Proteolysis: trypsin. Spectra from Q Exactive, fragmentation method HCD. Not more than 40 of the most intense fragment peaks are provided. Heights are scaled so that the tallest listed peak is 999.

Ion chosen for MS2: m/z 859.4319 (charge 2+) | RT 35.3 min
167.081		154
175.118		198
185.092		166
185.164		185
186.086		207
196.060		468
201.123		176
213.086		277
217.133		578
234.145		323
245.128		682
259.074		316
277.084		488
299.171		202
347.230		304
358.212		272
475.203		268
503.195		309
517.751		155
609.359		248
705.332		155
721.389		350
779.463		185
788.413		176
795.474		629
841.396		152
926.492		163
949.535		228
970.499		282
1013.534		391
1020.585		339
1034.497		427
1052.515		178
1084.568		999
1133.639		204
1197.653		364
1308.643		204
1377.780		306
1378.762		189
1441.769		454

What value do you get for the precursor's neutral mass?
Evaluating 2 × (m/z − 1.00728) gives 1716.849 Da.

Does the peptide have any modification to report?
Yes, the peptide has oxidation on M2 and oxidation on M8.

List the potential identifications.
EM[+15.9949]PFIASM[+15.9949]GIYVISK
ID confidence: 0.99
Could also be: none close

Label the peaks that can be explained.
int IS	201.123
b2-CH4SO	213.086
int PF-CO	217.133
y2	234.145
int PF	245.128
b2-H2O	259.074
b2	277.084
y3	347.230
int PFI	358.212
b4-H2O	503.195
y5	609.359
b6	705.332
y13++	721.389
y7	779.463
y8	926.492
y9-CH4SO	949.535
y9	1013.534
y10	1084.568
y11	1197.653
y13-CH4SO	1377.780
y13	1441.769

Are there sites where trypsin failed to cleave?
Missed sites: 0.

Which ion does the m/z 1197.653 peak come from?
The ion observed at m/z 1197.653 is y11. It represents the last 11 residues (IASMGIYVISK), charge 1+.